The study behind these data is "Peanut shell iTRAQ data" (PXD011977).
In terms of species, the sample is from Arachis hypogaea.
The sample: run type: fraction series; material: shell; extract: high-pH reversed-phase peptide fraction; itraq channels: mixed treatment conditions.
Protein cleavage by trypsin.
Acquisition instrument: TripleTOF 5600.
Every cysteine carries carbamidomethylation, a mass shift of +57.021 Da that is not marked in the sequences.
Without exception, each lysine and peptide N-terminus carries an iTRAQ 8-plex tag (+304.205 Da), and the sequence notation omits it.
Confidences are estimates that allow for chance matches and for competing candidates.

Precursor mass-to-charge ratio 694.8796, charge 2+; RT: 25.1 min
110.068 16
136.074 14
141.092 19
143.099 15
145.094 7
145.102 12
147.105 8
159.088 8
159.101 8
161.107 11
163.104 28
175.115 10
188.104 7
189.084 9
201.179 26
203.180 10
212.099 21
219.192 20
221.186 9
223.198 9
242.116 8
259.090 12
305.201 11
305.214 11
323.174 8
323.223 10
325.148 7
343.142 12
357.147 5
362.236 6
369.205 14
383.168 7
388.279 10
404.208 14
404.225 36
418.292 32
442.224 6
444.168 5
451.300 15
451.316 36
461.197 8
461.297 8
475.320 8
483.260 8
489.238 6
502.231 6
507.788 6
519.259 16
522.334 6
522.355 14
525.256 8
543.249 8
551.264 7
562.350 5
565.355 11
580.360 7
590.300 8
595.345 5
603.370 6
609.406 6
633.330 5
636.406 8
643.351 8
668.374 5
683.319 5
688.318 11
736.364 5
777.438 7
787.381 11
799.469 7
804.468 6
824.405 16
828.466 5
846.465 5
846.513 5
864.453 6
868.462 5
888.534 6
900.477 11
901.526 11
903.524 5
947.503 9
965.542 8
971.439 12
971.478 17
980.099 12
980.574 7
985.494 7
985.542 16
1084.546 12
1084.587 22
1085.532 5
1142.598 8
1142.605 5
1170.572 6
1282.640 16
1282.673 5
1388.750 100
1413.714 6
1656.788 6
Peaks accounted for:
| m/z | ion |
|---|---|
| 404.225 | y(3) |
| 519.259 | y(4) |
| 590.300 | y(5) |
| 824.405 | y(7) |
| 971.439 | y(8) |
| 418.292 | b(1) |
| 565.355 | b(2) |
| 636.406 | b(3) |
| 799.469 | b(4) |
| 985.542 | b(6) |
| 502.231 | y(4)-NH3 |
| 1388.750 | precursor |
| 136.074 | imm(Y) |
| 305.214 | intact tag |
Candidate: IFAYADTQR
Posterior probability: 99%
Other possibilities: none
Molecular formula: C56[13C]7H97N16[15N]O18 | Calculated mass: 1387.7403 Da | Mass error: +3.2 ppm | Matched intensity: 26% | Backbone bonds with an ion: 6 of 8 | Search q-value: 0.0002 | From protein: Catalase (Ahy_A08g037744, A0A445BRP0) | Residues: 344-352 | Protein's organism: Arachis hypogaea | Neutral mass: 1387.745 Da